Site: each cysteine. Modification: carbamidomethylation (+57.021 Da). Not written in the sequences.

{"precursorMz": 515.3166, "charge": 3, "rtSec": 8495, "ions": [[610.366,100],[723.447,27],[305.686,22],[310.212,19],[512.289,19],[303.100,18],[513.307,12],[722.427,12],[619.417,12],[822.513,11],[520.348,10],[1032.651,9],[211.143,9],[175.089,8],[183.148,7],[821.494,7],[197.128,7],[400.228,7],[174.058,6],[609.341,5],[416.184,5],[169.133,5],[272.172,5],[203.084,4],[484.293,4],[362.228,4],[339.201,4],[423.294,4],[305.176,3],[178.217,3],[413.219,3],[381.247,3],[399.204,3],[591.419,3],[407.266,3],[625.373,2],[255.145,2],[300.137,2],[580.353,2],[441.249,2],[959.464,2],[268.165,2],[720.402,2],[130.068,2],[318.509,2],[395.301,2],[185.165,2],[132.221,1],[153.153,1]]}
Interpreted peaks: y(2) +PR 272.172 | y(3) +Q 400.228 | y(4) +L 513.307 | y(5) +P 610.366 | y(5)^2+ 305.686 | y(6) +L 723.447 | y(6)^2+ 362.228 | y(7) +V 822.513 | y(9) +PL 1032.651 | b(2) +MA 203.084 | b(3) +P 300.137 | b(4) +V 399.204 | b(5) +L 512.289 | b(6) +P 609.341 | b(7) +L 722.427 | b(8) +V 821.494 | y(2)-NH3 255.145 | a(2) 175.089 | a(5) 484.293 | internal PV-CO 169.133 | internal LP-CO 183.148 | internal PV 197.128 | internal LP 211.143 | internal APV 268.165 | internal PVL 310.212 | internal PLQ 339.201 | internal APVL 381.247 | internal PVLP 407.266 | internal VLPL 423.294 | internal PVLPL 520.348 | internal PVLPLV 619.417
Peptide candidates: {"MAPVLPLVLPLQPR": "99%"}
Modifications: none; Precursor mass error: -2.6 ppm; Explained intensity: 85%; Bond coverage: 11 of 13; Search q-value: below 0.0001; Protein: Rod outer segment membrane protein 1 (ROM1, Q03395); Residues: 1-14; Measured neutral mass: 1542.928 Da

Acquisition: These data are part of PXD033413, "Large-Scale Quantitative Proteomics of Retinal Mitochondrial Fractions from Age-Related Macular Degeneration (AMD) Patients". Derived from Homo sapiens. Recorded for this sample: material: retinal pigment epithelium, organelle-enriched fraction; clinical group: early AMD (Minnesota Grading System stage 2). enzyme=trypsin. Source instrument: Orbitrap Fusion Lumos.